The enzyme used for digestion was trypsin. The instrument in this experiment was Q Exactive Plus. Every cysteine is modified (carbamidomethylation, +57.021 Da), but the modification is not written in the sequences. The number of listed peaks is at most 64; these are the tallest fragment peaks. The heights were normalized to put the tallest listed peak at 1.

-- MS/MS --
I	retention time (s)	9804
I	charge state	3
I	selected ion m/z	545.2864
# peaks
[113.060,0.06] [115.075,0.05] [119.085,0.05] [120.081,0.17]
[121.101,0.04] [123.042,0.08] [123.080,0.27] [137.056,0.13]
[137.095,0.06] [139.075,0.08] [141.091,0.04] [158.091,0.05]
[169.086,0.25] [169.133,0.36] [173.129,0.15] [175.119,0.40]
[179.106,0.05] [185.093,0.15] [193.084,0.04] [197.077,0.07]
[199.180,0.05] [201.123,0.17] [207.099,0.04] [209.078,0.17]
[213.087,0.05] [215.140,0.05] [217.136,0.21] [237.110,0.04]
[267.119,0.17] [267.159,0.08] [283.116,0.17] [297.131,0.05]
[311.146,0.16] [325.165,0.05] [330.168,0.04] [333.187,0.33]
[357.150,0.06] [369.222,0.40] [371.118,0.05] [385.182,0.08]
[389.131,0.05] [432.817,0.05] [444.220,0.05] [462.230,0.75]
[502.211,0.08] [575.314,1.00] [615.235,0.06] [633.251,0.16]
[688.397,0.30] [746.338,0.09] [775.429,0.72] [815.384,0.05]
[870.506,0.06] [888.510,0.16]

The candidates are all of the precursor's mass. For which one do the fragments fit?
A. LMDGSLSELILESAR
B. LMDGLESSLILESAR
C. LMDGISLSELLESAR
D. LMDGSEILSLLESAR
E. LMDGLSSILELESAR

D; LMDGSEILSLLESAR. Totals of matched b and y ions: 5 for A, 7 for B, 5 for C, 9 for D and 4 for E.

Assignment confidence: near certain
Marked peaks: y1-NH3 (158.091), int. LS-CO (173.129), y1 (175.119), int. LS (201.123), a2 (217.136), int. SEI (330.168), y3 (333.187), int. DGSE (389.131), y4-H2O (444.220), y4 (462.230), y5 (575.314), b6 (633.251), y6 (688.397), b7 (746.338), y7 (775.429), y8-H2O (870.506), y8 (888.510)